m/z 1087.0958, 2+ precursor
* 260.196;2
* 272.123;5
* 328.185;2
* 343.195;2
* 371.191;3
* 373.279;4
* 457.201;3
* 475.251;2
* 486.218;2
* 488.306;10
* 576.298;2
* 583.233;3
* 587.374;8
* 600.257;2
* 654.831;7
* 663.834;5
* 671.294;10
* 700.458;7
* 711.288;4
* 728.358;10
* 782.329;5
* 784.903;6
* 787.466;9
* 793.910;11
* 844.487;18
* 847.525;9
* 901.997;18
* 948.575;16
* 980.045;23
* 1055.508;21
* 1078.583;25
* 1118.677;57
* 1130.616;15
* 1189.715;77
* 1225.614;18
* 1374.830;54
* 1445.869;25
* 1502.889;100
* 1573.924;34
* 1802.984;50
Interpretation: DVGVDNAGAK[Carbamidomethyl]AGLTFLVDLIK 90%
PTMs: carbamidomethylation on K10; Elemental formula: C97H161N25O31; Calculated monoisotopic mass: 2172.1790 Da; Mass error: -0.9 ppm; Intensity explained: 97%; Bonds covered: 17 of 20; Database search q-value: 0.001; Species: Escherichia coli; Order not shown by the fragments: D1-V2, G12-L13, I20-K21
Identified fragments:
260.196	y2
272.123	b3
328.185	int(LVD)
343.195	a4
371.191	b4
373.279	y3
475.251	int(FLVD)
486.218	b5
488.306	y4
583.233	b6-NH3
587.374	y5
600.257	b6
654.831	b14-H2O(2+)
663.834	b14(2+)
671.294	b7
700.458	y6
711.288	b8-NH3
728.358	b15-H2O(2+)
782.329	b9-NH3
784.903	b16-H2O(2+)
787.466	y15(2+)
793.910	b16(2+)
844.487	y16(2+)
847.525	y7
901.997	y17(2+)
948.575	y8
980.045	y19(2+)
1055.508	b11
1078.583	parent-NH3(2+)
1118.677	y10
1189.715	y11
1225.614	b13
1374.830	y12
1445.869	y13
1502.889	y14
1573.924	y15
1802.984	y17

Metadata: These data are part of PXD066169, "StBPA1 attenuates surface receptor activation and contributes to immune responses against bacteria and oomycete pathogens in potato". The sample material stems from Solanum tuberosum. Sample details: material: recombinant protein (GST-StBPA) in vitro kinase reaction; treatment: MBP-StBAK1 kinase domain. Peptides were produced with trypsin as the protease. MS instrument: Q Exactive.